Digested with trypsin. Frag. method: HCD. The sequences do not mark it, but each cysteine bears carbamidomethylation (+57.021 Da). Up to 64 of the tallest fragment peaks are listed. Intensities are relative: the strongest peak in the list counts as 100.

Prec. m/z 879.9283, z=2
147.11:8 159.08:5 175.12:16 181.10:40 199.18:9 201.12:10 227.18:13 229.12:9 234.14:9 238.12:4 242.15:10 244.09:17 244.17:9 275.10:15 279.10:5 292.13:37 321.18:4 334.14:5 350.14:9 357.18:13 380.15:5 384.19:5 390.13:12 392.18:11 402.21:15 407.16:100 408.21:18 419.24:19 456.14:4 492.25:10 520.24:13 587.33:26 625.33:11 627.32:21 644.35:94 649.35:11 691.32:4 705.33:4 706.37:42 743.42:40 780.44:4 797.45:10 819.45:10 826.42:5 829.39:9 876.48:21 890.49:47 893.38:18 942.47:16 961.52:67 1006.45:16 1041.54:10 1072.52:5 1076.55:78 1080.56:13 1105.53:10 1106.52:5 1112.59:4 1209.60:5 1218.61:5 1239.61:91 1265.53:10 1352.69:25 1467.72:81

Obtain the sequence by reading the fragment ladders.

The precursor, m/z 879.9283 with charge state 2+, has neutral mass 1757.842 Da.

Take water plus a proton (19.018) as the start and read the y series from the C-terminus:
y1 175.12: +156.10 = R
y3 419.24: +244.12 = possibly F + P, or L/I + M (order not shown)
y5 587.33: +168.09 = possibly A + P (order not shown)
y6 644.35: +57.02 = G
y7 743.42: +99.07 = V
y8 890.49: +147.07 = F
y9 961.52: +71.03 = A
y10 1076.55: +115.03 = D
y11 1239.61: +163.06 = Y
y12 1352.69: +113.08 = L/I
y13 1467.72: +115.03 = D
The last y ion falls 291.13 short of MH+, which corresponds to possibly Q + Y (order not shown)

b ladder, read from the N-terminal end, beginning with a proton (1.007):
b2 292.13: +291.12 = possibly Q + Y (order not shown)
b3 407.16: +115.03 = D
b4 520.24: +113.08 = L/I

Result: (291.12 Da)DLYDAFVG(168.09 Da)(244.12 Da)R, incomplete where a mass is shown. Read L as L or I.

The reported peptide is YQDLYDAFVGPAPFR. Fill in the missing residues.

YQ weighs 291.122, for the gap of 291.12.
PA weighs 168.090, for the gap of 168.09.
PF weighs 244.121, for the gap of 244.12.
The peptide's calculated mass is 1757.841 Da.

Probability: 0.99
Annotation: 407.16 b3; 644.35 y6; 1239.61 y11; 1467.72 y13; 1076.55 y10; 961.52 y9; 890.49 y8; 743.42 y7; 292.13 b2; 587.33 y5; 1352.69 y12; 627.32 y6-NH3; 419.24 y3; 244.09 int QD; 175.12 y1; 402.21 y3-NH3; 275.10 b2-NH3; 357.18 int QDL; 520.24 b4; 390.13 b3-NH3; 392.18 int DLY; 492.25 a4; 201.12 int DL-CO; 229.12 int DL; 350.14 int YDA; 279.10 int YD; 334.14 int DAF
Another precursor seems to contribute: ILIQNNTPGTQIQLVISDWNM[Oxidation]PK, charge 3, m/z 880.47; its peaks: 147.11 y1; 227.18 b2; 244.17 y2; 691.32 y5; 797.45 b7; 893.38 y7; 1105.53 y9